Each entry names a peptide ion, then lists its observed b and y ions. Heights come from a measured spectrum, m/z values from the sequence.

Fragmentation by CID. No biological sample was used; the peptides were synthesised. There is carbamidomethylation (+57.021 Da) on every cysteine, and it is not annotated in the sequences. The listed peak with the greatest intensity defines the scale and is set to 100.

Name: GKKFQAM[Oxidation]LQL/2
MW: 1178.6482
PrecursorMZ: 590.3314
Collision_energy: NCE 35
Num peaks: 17
186.124 6 b2
260.160 8 y2
314.219 4 b3
373.245 10 y3
404.213 2 b7++
461.287 21 b4
497.773 6 y8++
520.280 7 y4
524.784 100 b9++
561.821 9 y9++
660.383 15 b6
719.376 6 y6
807.418 20 b7
866.444 12 y7
920.502 28 b8
994.539 17 y8
1048.561 1 b9

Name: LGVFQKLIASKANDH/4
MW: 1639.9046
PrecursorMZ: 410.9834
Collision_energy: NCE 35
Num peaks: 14
171.113 2 b2
371.678 9 y7++
385.147 1 y3
393.747 1 b7++
428.220 8 y8++
456.184 2 y4
457.917 24 y12+++
484.762 5 y9++
490.940 38 y13+++
509.947 100 y14+++
548.809 1 y10++
612.838 1 y11++
673.403 1 b6
686.373 4 y12++

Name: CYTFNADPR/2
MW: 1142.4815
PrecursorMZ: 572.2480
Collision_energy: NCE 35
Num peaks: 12
175.119 4 y1
272.172 100 y2
324.101 9 b2
387.199 5 y3
425.149 10 b3
458.236 3 y4
492.233 1 y8++
686.260 3 b5
719.347 10 y6
757.297 5 b6
820.395 24 y7
872.324 90 b7

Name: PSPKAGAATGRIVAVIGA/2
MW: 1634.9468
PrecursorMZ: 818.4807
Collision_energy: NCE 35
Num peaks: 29
410.240 1 b4
430.266 2 y5
481.277 2 b5
554.317 2 b12++
578.346 2 y13++
603.851 5 b13++
609.336 2 b7
639.370 5 b14++
680.373 6 b8
688.904 78 b15++
726.438 15 y16++
745.446 100 b16++
769.954 4 y17++
773.957 46 b17++
781.420 8 b9
798.520 3 y8
855.541 4 y9
956.589 4 y10
994.543 2 b11
1027.626 5 y11
1098.663 2 y12
1107.627 2 b12
1155.684 8 y13
1206.695 6 b13
1226.722 4 y14
1277.732 2 b14
1354.817 1 y15
1376.801 2 b15
1451.869 3 y16

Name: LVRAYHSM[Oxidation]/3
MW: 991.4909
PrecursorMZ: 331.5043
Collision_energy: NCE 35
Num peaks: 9
166.053 1 y1
185.134 9 b3++
213.160 2 b2
253.085 4 y2
370.714 6 b6++
390.677 40 y6++
414.230 7 b7++
440.211 1 y7++
440.298 100 b4

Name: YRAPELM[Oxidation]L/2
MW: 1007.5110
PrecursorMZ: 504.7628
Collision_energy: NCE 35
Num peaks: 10
279.137 11 y2
320.172 5 b2
391.209 4 b3
392.221 6 y3
439.215 100 b7++
617.304 8 b5
618.317 6 y5
689.354 7 y6
730.388 17 b6
877.424 10 b7

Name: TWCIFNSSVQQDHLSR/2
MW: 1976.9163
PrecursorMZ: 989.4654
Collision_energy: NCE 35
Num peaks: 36
288.134 4 b2
375.235 15 y3
448.165 22 b3
491.757 1 y8++
512.294 49 y4
535.273 4 y9++
561.249 9 b4
578.789 2 y10++
627.321 32 y5
708.317 6 b5
709.345 18 y12++
755.379 46 y6
765.887 22 y13++
802.352 1 b13++
822.360 4 b6
845.902 96 y14++
858.894 4 b14++
883.438 84 y7
902.410 2 b15++
909.392 21 b7
938.942 8 y15++
982.506 24 y8
996.424 1 b8
1069.538 60 y9
1095.493 6 b9
1156.571 77 y10
1223.551 4 b10
1270.613 86 y11
1351.610 9 b11
1417.682 100 y12
1466.637 10 b12
1530.766 27 y13
1603.696 20 b13
1690.797 16 y14
1716.780 32 b14
1803.812 10 b15

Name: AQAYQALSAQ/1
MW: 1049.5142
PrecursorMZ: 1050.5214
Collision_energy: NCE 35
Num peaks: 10
434.203 7 b4
489.267 3 y5
562.262 8 b5
617.325 9 y6
633.299 16 b6
746.383 59 b7
780.389 8 y7
833.415 42 b8
851.426 6 y8
904.452 100 b9

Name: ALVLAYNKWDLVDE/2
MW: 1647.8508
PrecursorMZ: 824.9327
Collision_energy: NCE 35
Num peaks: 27
263.087 10 y2
284.197 5 b3
362.156 8 y3
397.281 4 b4
468.318 12 b5
475.240 5 y4
587.816 17 b10++
590.267 10 y5
591.277 2 y9++
631.381 13 b6
644.358 95 b11++
683.338 3 y11++
693.893 100 b12++
732.872 4 y12++
745.424 6 b7
751.406 39 b13++
776.346 8 y6
873.519 7 b8
904.441 6 y7
1018.484 12 y8
1059.599 19 b9
1174.625 30 b10
1181.547 18 y9
1252.584 9 y10
1287.710 44 b11
1365.668 4 y11
1386.778 36 b12

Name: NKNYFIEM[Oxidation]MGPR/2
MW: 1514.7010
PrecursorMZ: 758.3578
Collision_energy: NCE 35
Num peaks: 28
243.145 13 b2
272.172 4 y2
329.193 7 y3
357.188 9 b3
425.202 4 y7++
455.227 2 b7++
460.234 8 y4
498.736 2 y8++
520.251 14 b4
580.267 3 y9++
594.265 2 b9++
607.269 18 y5
622.776 100 b10++
637.289 3 y10++
667.320 14 b5
671.302 3 b11++
701.336 27 y11++
736.312 56 y6
780.404 15 b6
849.396 31 y7
909.446 9 b7
996.464 61 y8
1056.482 4 b8
1159.527 50 y9
1187.522 6 b9
1244.544 5 b10
1273.570 72 y10
1341.597 2 b11

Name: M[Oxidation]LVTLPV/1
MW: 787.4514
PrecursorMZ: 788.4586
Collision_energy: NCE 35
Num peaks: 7
261.127 3 b2
360.195 6 b3
429.271 3 y4
461.243 5 b4
528.339 7 y5
574.327 100 b5
671.380 2 b6